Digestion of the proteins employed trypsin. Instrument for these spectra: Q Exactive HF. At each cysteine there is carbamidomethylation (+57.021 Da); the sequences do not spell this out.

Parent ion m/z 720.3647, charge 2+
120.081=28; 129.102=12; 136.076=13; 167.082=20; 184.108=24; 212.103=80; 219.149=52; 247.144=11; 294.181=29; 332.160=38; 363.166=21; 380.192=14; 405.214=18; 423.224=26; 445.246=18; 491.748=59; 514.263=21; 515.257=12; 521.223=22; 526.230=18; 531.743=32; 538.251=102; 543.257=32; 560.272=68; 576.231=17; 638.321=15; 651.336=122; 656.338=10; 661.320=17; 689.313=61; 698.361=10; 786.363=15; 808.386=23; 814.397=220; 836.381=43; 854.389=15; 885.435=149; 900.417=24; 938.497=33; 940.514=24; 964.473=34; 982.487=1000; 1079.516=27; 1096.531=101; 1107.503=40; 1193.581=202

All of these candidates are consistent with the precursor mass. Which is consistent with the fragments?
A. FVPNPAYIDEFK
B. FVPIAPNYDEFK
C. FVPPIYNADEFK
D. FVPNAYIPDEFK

FVPNPAYIDEFK, labeled A. Tally of matched b and y ions: 11 for A, 6 for B, 6 for C and 8 for D.

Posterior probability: 99%
Peak labels:
mz,ion
294.181,y2
423.224,y3
538.251,y4
651.336,y5
814.397,y6
885.435,y7
982.487,y8
491.748,y8++
1096.531,y9
1193.581,y10
247.144,b2
129.102,y1-H2O
405.214,y3-H2O
521.223,y4-NH3
964.473,y8-H2O
638.321,y11-NH3++
219.149,a2
184.108,int. PN-CO
212.103,int. PN
332.160,int. PAY
380.192,int. PNPA
445.246,int. PAYI
543.257,int. PNPAY
560.272,int. PAYID
656.338,int. PNPAYI
689.313,int. PAYIDE
120.081,imm F
136.076,imm Y